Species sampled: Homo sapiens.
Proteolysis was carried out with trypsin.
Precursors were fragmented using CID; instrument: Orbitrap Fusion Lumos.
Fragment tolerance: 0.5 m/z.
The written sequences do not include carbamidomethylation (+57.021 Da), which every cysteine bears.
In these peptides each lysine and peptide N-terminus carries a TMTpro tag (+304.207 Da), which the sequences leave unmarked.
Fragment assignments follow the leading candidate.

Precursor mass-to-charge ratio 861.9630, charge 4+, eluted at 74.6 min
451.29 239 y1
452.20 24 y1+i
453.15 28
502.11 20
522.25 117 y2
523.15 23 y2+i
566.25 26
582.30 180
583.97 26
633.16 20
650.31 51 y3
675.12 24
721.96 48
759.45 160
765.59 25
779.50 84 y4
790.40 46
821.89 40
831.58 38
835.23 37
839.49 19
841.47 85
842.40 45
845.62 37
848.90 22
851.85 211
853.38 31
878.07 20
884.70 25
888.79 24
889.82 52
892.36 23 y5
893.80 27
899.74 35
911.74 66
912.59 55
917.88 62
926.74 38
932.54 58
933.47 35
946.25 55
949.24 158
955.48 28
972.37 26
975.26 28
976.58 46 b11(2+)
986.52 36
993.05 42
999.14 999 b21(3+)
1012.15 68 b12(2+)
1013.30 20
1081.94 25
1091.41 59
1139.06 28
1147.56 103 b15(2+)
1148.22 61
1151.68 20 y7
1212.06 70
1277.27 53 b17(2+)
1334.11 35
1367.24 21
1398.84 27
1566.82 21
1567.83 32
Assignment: VKDQEEELDEQAGTIQMLEQAK - 99%
Mods: only the fixed ones
Theoretical neutral mass: 3443.8276 Da
Matched intensity: 43%
Bonds covered: 8 of 21
From protein: Unconventional myosin-XVIIIa (MYO18A, Q92614)
Protein positions: 1551-1572